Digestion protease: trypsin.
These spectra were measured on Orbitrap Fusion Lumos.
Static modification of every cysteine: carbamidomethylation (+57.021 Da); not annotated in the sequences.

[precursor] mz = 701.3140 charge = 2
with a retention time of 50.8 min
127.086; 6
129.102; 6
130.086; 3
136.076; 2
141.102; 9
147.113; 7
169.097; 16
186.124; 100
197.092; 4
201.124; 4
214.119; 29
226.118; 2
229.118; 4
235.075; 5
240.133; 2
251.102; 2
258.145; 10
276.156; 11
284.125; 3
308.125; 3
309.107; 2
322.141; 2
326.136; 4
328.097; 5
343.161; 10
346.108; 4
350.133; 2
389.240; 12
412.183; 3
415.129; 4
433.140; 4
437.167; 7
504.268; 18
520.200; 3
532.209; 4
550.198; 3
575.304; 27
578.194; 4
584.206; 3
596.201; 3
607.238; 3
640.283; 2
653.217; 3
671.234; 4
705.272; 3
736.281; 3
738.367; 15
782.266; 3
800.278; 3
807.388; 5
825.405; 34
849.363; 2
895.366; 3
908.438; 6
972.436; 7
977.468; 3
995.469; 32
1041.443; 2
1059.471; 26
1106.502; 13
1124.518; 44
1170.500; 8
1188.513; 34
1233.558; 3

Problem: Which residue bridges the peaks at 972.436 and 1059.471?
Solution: The gap is 87.035, which matches serine (S), residue mass 87.032.

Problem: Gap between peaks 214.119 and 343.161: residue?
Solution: Observed 129.042, residue mass 129.043, matched to glutamate (E).

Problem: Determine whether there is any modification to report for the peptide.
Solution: Yes, the peptide carries oxidation on M5.

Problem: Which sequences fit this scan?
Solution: NVESM[Oxidation]SYADIEK, 99%

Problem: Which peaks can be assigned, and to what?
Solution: 147.113 = y1; 276.156 = y2; 389.240 = y3; 504.268 = y4; 575.304 = y5; 738.367 = y6; 825.405 = y7; 972.436 = y8; 1059.471 = y9; 1188.513 = y10; 214.119 = b2; 343.161 = b3; 129.102 = y1-H2O; 130.086 = y1-NH3; 258.145 = y2-H2O; 807.388 = y7-H2O; 908.438 = y8-CH4SO; 995.469 = y9-CH4SO; 1124.518 = y10-CH4SO; 1170.500 = y10-H2O; 197.092 = b2-NH3; 326.136 = b3-NH3; 412.183 = b4-H2O; 186.124 = a2; 201.124 = int VE-CO; 229.118 = int VE; 235.075 = int SM[Oxidation]; 251.102 = int SY; 322.141 = int SYA; 350.133 = int YAD; 437.167 = int SYAD; 136.076 = immonium Y

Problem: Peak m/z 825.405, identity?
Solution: m/z 825.405: y7, the last 7 residues (SYADIEK), charge 1+.

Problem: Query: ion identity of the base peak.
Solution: The annotation at m/z 186.124 is a2, which stands for the first 2 residues (NV), charge 1+, minus CO.

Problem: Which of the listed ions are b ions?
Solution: b2 and b3.